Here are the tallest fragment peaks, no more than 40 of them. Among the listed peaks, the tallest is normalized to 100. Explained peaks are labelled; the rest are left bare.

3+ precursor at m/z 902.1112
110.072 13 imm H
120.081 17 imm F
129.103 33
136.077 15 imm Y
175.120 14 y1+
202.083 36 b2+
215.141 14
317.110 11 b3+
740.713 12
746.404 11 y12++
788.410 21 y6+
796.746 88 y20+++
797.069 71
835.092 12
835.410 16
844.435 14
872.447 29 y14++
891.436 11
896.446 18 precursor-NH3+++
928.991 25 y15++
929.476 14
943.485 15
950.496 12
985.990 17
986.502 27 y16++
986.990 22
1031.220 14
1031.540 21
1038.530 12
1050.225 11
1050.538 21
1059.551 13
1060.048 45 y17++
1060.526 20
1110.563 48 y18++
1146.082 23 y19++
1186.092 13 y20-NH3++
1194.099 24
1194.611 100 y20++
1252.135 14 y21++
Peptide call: NSDPATFDIHDRVN[Deamidated]YAVEHSFLR (0.75)
Neutral mass: 2703.312 Da

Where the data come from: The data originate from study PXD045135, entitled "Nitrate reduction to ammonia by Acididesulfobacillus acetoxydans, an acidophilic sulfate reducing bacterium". Source organism: Acididesulfobacillus acetoxydans. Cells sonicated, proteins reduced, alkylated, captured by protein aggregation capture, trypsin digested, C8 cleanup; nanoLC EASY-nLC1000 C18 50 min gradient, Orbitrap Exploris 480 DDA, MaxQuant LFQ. Recorded for this sample: strain: DSM 29876; material: cells; medium: anoxic basal medium with glycerol and yeast extract; time: mid-exponential phase; treatment: nitrate as electron acceptor (20 mM nitrate). The peptides result from digestion with trypsin. Tandem mass spectra were obtained on Orbitrap Exploris 480 by means of HCD fragmentation.